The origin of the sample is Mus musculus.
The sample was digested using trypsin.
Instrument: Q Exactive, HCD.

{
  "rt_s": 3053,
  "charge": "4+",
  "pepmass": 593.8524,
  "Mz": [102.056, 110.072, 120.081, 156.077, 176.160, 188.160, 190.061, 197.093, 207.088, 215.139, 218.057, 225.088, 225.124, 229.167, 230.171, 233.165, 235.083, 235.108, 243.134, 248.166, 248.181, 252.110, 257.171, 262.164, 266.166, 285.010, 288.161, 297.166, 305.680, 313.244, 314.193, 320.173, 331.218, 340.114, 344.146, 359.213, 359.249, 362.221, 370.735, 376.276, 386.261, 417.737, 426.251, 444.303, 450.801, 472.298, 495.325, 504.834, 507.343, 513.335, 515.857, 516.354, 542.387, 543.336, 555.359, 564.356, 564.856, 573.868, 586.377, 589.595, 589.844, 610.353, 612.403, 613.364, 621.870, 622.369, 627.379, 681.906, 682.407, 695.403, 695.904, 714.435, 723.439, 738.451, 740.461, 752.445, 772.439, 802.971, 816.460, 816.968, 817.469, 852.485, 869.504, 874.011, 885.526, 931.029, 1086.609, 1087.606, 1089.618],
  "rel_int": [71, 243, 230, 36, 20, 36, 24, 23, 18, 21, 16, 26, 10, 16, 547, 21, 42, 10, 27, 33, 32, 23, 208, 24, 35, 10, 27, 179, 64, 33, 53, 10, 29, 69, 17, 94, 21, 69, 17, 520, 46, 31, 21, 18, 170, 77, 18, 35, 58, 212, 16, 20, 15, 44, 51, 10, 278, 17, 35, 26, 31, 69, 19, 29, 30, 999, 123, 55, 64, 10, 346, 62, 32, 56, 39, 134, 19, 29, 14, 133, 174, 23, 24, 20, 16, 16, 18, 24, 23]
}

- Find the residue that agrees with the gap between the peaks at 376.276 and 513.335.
  Here the gap is 137.059, a match for histidine (H) with its residue mass of 137.059.

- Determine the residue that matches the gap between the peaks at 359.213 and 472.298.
  The observed gap, 113.085, agrees with the residue mass of leucine or isoleucine (L/I), 113.084.

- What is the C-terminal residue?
  K, that is, lysine.

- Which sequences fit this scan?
  - (tmt)-EIAK(tmt)LDDFLELNHK(tmt) (0.99)

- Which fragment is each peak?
  y1 = 376.276, y2 = 513.335, y2^2 = 257.171, y3 = 627.379, y3^2 = 314.193, y4 = 740.461, y4^2 = 370.735, y5 = 869.504, b1 = 359.213, b2 = 472.298, b3 = 543.336, b4^2 = 450.801, b5^2 = 507.343, b6^2 = 564.856, b7^2 = 622.369, b8^2 = 695.904, b9^2 = 752.445, b10^2 = 816.968, y1-17 = 359.249, y2-18 = 495.325, y3-17 = 610.353, y3-17^2 = 305.680, y4-17 = 723.439, y4-17^2 = 362.221, y5-17 = 852.485, y5-18^2 = 426.251, b7-18^2 = 613.364, a1 = 331.218, a2 = 444.303, precursor-17^4 = 589.595, int LE-28 = 215.139, int LE-18 = 225.124, int LE = 243.134, int NH = 252.110, int LDD = 344.146, int IAK(tmt) = 542.387, int K(tmt)LD = 586.377, immonium E = 102.056, immonium H = 110.072, immonium F = 120.081, whole tag = 230.171, precursor-17^4 13C = 589.844, b10^2 13C = 817.469

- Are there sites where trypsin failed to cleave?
  missed=1; after K4.